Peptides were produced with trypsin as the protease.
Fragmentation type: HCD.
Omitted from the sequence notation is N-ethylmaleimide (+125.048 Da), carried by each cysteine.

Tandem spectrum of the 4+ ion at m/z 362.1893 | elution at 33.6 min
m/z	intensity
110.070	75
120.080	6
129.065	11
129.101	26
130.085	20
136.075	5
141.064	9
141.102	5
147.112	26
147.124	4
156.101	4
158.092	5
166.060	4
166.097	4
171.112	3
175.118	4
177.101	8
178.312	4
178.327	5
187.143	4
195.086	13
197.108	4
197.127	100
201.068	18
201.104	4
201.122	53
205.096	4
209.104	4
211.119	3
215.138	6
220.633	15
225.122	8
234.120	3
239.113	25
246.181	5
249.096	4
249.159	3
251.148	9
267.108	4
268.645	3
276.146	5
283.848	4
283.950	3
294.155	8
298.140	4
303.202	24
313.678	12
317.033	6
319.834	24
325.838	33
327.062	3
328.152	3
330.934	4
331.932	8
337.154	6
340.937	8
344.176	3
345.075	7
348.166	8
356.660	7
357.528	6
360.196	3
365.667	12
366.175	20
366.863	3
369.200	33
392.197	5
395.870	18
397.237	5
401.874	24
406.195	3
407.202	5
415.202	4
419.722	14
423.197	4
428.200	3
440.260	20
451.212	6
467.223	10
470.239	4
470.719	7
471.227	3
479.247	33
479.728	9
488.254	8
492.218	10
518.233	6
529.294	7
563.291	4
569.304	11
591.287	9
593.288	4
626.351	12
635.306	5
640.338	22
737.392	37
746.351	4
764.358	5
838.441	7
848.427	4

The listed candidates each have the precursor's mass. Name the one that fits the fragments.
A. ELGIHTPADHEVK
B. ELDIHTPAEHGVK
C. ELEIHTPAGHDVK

Answer: B
b and y ion matches: 3 for A, 14 for B and 3 for C.

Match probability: 99%
Peak identities: {"110.070": "immonium H", "129.101": "y1-H2O", "130.085": "y1-NH3", "147.112": "y1", "215.138": "a2", "220.633": "y4^2", "225.122": "b2-H2O", "246.181": "y2", "276.146": "y5-H2O^2", "294.155": "int. HGV", "298.140": "int. PAE", "303.202": "y3", "325.838": "y9^3", "360.196": "y7-H2O^2", "366.175": "int. DIH", "369.200": "y7^2", "401.874": "y11^3", "407.202": "int. HTPA", "419.722": "y8^2", "423.197": "int. EHGV", "440.260": "y4", "467.223": "int. DIHT", "479.247": "y9-H2O^2", "488.254": "y9^2", "492.218": "int. PAEHG", "569.304": "y5", "591.287": "int. PAEHGV", "640.338": "y6", "737.392": "y7", "838.441": "y8"}